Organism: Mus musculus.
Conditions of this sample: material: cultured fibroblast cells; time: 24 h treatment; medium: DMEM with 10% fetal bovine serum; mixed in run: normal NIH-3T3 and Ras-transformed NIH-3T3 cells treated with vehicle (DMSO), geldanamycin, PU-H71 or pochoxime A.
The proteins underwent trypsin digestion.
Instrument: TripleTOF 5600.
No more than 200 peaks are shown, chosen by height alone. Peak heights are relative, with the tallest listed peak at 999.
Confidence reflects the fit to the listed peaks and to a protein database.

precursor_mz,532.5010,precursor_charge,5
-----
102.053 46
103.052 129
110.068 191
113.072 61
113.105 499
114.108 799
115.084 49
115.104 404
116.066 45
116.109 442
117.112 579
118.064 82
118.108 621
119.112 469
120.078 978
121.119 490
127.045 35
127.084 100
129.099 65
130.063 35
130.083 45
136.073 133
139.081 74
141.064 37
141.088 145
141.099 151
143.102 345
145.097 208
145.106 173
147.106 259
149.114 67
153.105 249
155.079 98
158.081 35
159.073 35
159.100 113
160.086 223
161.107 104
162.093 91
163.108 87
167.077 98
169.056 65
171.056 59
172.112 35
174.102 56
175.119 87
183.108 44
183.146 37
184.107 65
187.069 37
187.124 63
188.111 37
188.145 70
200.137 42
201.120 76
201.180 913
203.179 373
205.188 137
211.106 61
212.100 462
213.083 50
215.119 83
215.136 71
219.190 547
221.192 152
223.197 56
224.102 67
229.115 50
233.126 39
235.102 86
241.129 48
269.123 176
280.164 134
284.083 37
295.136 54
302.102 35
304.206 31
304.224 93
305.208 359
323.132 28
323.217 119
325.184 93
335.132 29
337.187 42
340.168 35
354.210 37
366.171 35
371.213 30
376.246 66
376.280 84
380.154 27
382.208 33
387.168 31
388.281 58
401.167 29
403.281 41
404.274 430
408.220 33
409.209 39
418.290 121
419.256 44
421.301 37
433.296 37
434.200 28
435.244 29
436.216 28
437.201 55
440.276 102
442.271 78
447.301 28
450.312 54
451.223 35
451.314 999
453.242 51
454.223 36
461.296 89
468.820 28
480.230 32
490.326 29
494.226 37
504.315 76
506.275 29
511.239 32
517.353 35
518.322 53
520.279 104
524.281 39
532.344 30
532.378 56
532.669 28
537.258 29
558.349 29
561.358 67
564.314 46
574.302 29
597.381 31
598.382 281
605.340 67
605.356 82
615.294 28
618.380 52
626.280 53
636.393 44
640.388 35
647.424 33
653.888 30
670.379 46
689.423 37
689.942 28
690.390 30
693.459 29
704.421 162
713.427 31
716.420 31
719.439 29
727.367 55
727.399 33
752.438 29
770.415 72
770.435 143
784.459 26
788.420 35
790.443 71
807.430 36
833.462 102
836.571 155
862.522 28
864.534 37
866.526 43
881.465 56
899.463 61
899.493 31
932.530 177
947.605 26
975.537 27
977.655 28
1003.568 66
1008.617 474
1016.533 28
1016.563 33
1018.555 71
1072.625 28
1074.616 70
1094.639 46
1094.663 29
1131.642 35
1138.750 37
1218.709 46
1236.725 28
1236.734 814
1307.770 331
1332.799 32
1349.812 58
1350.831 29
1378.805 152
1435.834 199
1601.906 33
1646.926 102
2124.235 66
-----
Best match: [iTRAQ8plex]-VK[iTRAQ8plex]GDLDAAGPNLEGDFK[iTRAQ8plex]
Assignment confidence: 99%
Runners-up: none
Elemental formula: C97[13C]21H192N29[15N]3O36
Monoisotopic mass: 2657.4793 Da
Precursor error: -4.0 ppm
Cleavages seen: 14 of 16
Annotated peaks: 102.05 is E immonium, 113.11 is tag reporter, 114.11 is tag reporter, 115.10 is tag reporter, 116.11 is tag reporter, 117.11 is tag reporter, 118.11 is tag reporter, 119.11 is tag reporter, 121.12 is tag reporter, 269.12 is int(GPN), 305.21 is intact tag, 325.18 is int(PNL), 376.28 is a1, 382.21 is int(GPNL), 401.17 is int(GDLD), 404.27 is b1, 447.30 is b3++, 451.31 is y1, 454.22 is int(PNLE), 561.36 is b5++, 598.38 is y2, 605.36 is int(K[iTRAQ8plex]GD), 770.44 is y4, 836.57 is b2, 881.47 is y5-H2O, 899.46 is y5, 1008.62 is b4, 1218.71 is b6-H2O, 1236.73 is b6, 1307.77 is b7, 1378.81 is b8, 1435.83 is b9, 1646.93 is b11